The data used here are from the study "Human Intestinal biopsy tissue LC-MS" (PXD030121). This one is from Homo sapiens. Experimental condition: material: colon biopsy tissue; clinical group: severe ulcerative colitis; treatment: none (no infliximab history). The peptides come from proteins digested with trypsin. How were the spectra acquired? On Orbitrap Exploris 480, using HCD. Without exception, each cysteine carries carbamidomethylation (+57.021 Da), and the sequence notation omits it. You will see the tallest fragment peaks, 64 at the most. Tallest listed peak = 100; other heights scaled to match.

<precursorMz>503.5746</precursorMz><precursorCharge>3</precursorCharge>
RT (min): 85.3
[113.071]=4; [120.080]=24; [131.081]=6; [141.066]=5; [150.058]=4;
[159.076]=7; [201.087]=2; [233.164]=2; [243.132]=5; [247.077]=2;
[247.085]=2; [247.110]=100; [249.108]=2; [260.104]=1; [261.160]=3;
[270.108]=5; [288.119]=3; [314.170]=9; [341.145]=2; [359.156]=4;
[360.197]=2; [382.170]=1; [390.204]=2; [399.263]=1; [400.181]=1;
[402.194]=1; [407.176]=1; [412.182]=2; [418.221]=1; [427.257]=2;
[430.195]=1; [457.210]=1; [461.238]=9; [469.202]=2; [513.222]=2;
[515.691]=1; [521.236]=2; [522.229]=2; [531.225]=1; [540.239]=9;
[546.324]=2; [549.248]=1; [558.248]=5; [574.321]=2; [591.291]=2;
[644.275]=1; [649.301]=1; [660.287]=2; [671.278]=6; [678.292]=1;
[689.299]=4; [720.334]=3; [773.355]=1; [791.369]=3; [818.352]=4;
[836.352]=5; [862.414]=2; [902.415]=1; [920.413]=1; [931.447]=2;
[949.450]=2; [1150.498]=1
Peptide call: GTEAAGAMFLEAIPM (confidence 0.99)
Elemental formula: C66H105N15O21S2 | Theoretical neutral mass: 1507.7051 Da | Intensity explained: 83% | Bond coverage: 11 of 14 | Source protein: Alpha-1-antitrypsin (SERPINA1, P01009) | Specificity: one end was not made by the enzyme | Stretches of unproven order: G1-T2, G6-A7, E11-A12
Peak identities: y1+ (150.058); y2+ (247.110); y3+ (360.197); b2+ (159.076); b3+ (288.119); b4+ (359.156); b5+ (430.195); b7+ (558.248); b8+ (689.299); b9+ (836.352); b10+ (949.450); b2-H2O+ (141.066); b3-H2O+ (270.108); b4-H2O+ (341.145); b5-H2O+ (412.182); b6-H2O+ (469.202); b7-H2O+ (540.239); b8-H2O+ (671.278); b9-H2O+ (818.352); b10-H2O+ (931.447); a2+ (131.081); int. EA (201.087); int. FL-CO (233.164); int. LE (243.132); int. GAM (260.104); int. FL (261.160); int. LEA (314.170); int. FLE (390.204); int. GAMF (407.176); int. LEAI (427.257); int. FLEA (461.238); imm(F) (120.080)